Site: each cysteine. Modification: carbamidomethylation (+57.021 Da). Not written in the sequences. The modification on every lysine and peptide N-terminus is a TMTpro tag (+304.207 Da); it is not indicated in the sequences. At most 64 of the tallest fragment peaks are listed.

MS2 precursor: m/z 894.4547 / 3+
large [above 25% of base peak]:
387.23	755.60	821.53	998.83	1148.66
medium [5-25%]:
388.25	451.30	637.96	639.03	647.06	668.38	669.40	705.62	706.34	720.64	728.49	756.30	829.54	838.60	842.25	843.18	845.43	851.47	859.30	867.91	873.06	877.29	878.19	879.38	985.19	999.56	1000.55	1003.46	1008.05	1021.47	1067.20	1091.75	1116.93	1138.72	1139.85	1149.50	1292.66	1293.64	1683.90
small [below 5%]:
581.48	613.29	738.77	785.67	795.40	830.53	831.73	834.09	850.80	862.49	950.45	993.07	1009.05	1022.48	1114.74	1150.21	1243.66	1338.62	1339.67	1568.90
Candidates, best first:
  NECLEAGTLFQDPSFPAIPSAL: probable
Chemical formula: C114[13C]7H186N26[15N]2O38S
Theoretical neutral mass: 2680.3379 Da
Explained intensity: 28%
Backbone bonds with an ion: 9 of 21
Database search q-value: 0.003
Organism: Homo sapiens
Precursor neutral mass: 2680.342 Da
Specificity: one end was not made by the enzyme
Identified fragments:
y4	387.23
y4 iso1	388.25
y7	668.38
b10++	720.64
b4	821.53
b5	950.45
b15-H2O++	998.83
y10	999.56
y10 iso1	1000.55
b6-H2O	1003.46
b6	1021.47
b17++	1091.75
b9	1292.66
b9 iso1	1293.64

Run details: The sample material stems from Homo sapiens. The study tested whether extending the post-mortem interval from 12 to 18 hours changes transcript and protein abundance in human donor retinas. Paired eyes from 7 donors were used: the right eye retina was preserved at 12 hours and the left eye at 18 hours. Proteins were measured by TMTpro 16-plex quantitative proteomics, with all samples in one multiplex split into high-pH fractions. Conditions of this sample: material: retina (macular punch inferior to fovea); mixed in multiplex: post-mortem interval 12 h and 18 h, 7 donors; fraction: high pH fraction 25% acetonitrile. The proteins had been digested by trypsin. The spectra come from Orbitrap Eclipse, and fragmentation was by CID. The fragment scans are low resolution (about ±0.5 m/z).